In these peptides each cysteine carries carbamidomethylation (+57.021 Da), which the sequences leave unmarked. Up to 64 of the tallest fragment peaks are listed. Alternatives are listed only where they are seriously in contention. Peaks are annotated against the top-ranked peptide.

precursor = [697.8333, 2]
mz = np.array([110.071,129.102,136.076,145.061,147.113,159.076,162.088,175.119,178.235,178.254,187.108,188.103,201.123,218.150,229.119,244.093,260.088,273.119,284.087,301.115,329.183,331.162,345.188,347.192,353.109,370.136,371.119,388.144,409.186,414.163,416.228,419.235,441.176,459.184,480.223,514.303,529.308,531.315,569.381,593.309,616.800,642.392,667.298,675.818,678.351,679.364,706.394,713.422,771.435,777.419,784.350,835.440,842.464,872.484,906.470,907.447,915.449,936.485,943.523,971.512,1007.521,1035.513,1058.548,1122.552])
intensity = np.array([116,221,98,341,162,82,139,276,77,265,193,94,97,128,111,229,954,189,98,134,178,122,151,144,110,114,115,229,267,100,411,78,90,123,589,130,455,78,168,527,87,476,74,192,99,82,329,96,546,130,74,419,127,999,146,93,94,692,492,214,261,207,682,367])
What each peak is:
y(1) +R	175.119
y(3) +SM(ox)	409.186
y(4) +A	480.223
y(5) +I	593.309
y(6) +L	706.394
y(7) +E	835.440
y(8) +T	936.485
y(9) +A	1007.521
y(10) +D	1122.552
b(2) +SG	145.061
b(3) +Q	273.119
b(4) +D	388.144
b(5) +A	459.184
b(9)	915.449
y(4)-CH4SO	416.228
y(5)-CH4SO	529.308
y(6)-CH4SO	642.392
y(6)-NH3^2	345.188
y(7)-CH4SO	771.435
y(8)-CH4SO	872.484
y(9)-CH4SO	943.523
y(10)-CH4SO	1058.548
y(11)-H2O^2	616.800
b(4)-H2O	370.136
b(4)-NH3	371.119
b(5)-H2O	441.176
b(8)-H2O	784.350
int. GQD	301.115
Suggested sequence: SGQDATELIASM(ox)R - confident
Mods: oxidation on M12
Theoretical neutral mass: 1393.6507 Da
Intensity explained: 63%
Backbone bonds with an ion: 10 of 12
Precursor neutral mass: 1393.652 Da
Order not shown by the fragments: S1-G2, S11-M12
Further peaks fit a co-eluting peptide: SGDVEEVM(ox)AIEAK/2 at m/z 697.33, with y(1) 147.113, y(2) 218.150, b(3) 260.088, y(3) 347.192, y(5) 531.315, y(6) 678.351, y(7) 777.419

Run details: Origin (species): Moorella thermoacetica ATCC 39073. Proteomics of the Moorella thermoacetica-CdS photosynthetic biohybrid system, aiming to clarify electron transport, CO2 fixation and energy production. The sample: strain: ATCC 39073. The proteins underwent trypsin digestion. The measurements used Orbitrap Fusion Lumos as the mass spectrometer and HCD for fragmentation.